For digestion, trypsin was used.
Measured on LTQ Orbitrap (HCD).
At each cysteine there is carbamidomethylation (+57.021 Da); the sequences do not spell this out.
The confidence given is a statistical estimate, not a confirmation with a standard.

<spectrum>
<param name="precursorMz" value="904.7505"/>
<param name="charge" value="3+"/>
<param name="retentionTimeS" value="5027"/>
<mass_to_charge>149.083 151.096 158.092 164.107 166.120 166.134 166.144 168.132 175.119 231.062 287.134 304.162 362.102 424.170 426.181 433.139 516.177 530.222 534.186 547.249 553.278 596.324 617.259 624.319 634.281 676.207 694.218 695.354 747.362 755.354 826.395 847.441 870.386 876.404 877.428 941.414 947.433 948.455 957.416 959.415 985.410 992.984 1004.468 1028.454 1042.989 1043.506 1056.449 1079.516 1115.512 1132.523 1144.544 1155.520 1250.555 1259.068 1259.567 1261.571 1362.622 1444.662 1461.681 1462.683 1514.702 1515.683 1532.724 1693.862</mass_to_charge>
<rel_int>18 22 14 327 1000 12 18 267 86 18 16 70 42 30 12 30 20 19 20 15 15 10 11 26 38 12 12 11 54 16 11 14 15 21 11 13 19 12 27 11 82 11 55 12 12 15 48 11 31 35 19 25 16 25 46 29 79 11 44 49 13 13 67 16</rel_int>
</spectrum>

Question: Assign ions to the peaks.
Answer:
a1: 168.132
y1: 175.119
y12: 1362.622
y2: 304.162
y14: 1532.724
y9: 1004.468
y6: 747.362
y13 isotope: 1462.683
y22 2+ isotope: 1259.567
y13: 1461.681
internal-DDM: 362.102
y5: 634.281
y10: 1132.523
internal-DDMA: 433.139
y11: 1261.571
y22 2+: 1259.068
y7: 876.404
y4-NH3: 530.222
y8: 947.433
y22-NH3 2+: 1250.555
y2-NH3: 287.134
internal-TCMK(me2+4): 553.278
y4: 547.249
y1-NH3: 158.092
y14-NH3: 1515.683
y14-H2O: 1514.702
b3: 426.181
y18 2+: 1042.989
y5-NH3: 617.259
y13-NH3: 1444.662

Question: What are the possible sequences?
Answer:
- (me2+4)-YDDMATCMK(me2+4)AVTEQGAELSNEER (90%)